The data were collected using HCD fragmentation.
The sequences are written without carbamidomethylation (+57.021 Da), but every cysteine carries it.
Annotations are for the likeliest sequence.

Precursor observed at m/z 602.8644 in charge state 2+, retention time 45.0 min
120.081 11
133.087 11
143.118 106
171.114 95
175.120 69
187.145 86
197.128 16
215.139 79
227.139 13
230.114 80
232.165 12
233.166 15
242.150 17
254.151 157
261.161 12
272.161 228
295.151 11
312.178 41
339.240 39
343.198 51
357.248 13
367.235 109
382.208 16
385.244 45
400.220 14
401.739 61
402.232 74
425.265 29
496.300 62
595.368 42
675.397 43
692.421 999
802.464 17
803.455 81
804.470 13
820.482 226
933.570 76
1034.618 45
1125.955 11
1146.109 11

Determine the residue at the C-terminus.
Arginine (R).

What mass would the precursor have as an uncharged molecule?
1203.714 Da, found by subtracting 1.00728 from the m/z and multiplying the difference by 2.

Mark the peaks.
175.120: y1+ +R; 312.178: y2+ +H; 425.265: y3+ +L; 496.300: y4+ +A; 595.368: y5+ +V; 692.421: y6+ +P; 820.482: y7+ +Q; 933.570: y8+ +L; 1034.618: y9+ +T; 171.114: b2+ +GI; 272.161: b3+ +T; 385.244: b4+ +L; 295.151: y2-NH3+; 675.397: y6-NH3+; 803.455: y7-NH3+; 402.232: y7-NH3++; 254.151: b3-H2O+; 367.235: b4-H2O+; 143.118: a2+; 357.248: a4+; 187.145: int IT-CO; 197.128: int PV; 215.139: int IT; 242.150: int LQ; 343.198: int TLQ

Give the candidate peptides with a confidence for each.
GITLQPVALHR - firm, 99%

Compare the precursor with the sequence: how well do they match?
We calculate m/z 602.8617, so the error is +4.5 ppm.